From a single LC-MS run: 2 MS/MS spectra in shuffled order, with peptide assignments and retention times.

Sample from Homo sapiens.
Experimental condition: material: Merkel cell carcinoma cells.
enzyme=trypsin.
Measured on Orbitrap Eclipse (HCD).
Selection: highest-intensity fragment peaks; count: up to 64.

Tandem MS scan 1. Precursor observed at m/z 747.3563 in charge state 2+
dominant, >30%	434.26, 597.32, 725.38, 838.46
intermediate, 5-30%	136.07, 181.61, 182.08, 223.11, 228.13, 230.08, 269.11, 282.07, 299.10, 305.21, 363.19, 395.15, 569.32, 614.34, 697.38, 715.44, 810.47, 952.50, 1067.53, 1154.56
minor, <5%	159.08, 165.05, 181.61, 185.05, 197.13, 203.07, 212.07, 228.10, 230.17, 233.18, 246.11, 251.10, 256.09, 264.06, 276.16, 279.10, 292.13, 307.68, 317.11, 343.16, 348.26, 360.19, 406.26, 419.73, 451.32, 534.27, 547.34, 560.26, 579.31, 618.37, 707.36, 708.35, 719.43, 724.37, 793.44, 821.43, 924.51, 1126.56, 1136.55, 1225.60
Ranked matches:
1. (tmtpro)-EYQLNDSASY: 0.99
Fragment ions: [(136.07, "immonium Y"), (159.08, "int. SA"), (182.08, "y1"), (185.05, "int. DS-18"), (203.07, "int. DS"), (228.10, "int. SAS-18"), (228.13, "int. LN"), (230.08, "int. ND"), (246.11, "int. SAS"), (251.10, "y2-18"), (269.11, "y2"), (292.13, "int. YQ"), (299.10, "int. NDS-18"), (305.21, "whole tag"), (317.11, "int. NDS"), (343.16, "int. LND"), (406.26, "a1"), (434.26, "b1"), (569.32, "a2"), (579.31, "b2-18"), (597.32, "b2"), (697.38, "a3"), (707.36, "b3-18"), (708.35, "b3-17"), (725.38, "b3"), (810.47, "a4"), (821.43, "b4-17"), (838.46, "b4"), (924.51, "a5"), (952.50, "b5"), (1067.53, "b6"), (1126.56, "a7"), (1136.55, "b7-18"), (1154.56, "b7"), (1225.60, "b8")]
Eluted at 15.6 min

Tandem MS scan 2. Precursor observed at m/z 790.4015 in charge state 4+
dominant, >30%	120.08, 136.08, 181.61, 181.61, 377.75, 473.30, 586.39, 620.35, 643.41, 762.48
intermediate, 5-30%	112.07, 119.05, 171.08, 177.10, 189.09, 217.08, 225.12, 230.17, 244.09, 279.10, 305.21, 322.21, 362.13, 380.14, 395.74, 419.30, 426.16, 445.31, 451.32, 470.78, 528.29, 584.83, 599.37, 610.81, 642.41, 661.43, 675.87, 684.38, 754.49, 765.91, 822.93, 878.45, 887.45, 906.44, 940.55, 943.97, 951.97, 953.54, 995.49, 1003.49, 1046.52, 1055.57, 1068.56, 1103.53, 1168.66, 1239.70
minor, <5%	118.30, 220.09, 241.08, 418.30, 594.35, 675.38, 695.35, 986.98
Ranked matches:
1. (tmtpro)-PALGFYDTSEENYQALDADFRK(tmtpro): 0.99
Fragment ions: [(120.08, "immonium F"), (136.08, "immonium Y"), (171.08, "int. TS-18"), (189.09, "int. TS"), (217.08, "int. DT"), (244.09, "int. EN"), (279.10, "int. YD"), (305.21, "whole tag"), (362.13, "int. YDT-18"), (377.75, "y3^2"), (380.14, "int. YDT"), (426.16, "int. FYD"), (445.31, "a2"), (451.32, "y1"), (470.78, "y5^2"), (473.30, "b2"), (528.29, "y6^2"), (584.83, "y7^2"), (586.39, "b3"), (620.35, "y8^2"), (643.41, "b4"), (675.38, "y9-18^2"), (675.87, "y9-17^2"), (684.38, "y9^2"), (754.49, "y3"), (765.91, "y10^2"), (822.93, "y11^2"), (878.45, "y12-18^2"), (887.45, "y12^2"), (940.55, "y5"), (951.97, "y13^2"), (953.54, "b6"), (986.98, "y14-17^2"), (995.49, "y14^2"), (1055.57, "y6"), (1068.56, "b7"), (1103.53, "y16^2"), (1168.66, "y7"), (1239.70, "y8")]
Eluted at 60.9 min